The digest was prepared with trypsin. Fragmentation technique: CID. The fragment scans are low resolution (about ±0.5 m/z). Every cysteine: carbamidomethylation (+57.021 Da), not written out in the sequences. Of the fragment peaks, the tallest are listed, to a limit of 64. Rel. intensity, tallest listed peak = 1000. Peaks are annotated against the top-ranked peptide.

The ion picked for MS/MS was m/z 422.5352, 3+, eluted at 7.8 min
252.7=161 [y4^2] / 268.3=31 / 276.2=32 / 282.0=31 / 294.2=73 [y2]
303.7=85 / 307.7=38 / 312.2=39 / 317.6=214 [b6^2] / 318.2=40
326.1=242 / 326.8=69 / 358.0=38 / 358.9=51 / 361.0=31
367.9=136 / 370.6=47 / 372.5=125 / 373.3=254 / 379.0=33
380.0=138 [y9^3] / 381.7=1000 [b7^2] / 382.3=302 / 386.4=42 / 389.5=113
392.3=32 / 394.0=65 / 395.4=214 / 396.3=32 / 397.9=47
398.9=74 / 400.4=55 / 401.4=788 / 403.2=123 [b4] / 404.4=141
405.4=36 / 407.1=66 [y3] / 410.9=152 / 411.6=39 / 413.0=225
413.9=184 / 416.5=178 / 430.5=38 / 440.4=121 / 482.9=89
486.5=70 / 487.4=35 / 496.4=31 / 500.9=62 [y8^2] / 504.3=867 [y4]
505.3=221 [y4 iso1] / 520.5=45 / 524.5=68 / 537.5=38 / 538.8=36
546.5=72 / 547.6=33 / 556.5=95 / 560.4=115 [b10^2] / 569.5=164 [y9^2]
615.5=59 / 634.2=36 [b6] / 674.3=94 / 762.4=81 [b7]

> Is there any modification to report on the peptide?
Yes, record oxidation on M10.

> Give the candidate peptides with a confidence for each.
1) AGHHCAQPLM[Oxidation]K (very high)

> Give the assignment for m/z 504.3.
m/z 504.3 is due to y4, that is, the last 4 residues (PLMK), charge 1+.

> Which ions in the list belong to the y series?
y2, y3, y4, y8 and y9.

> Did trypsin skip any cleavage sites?
No.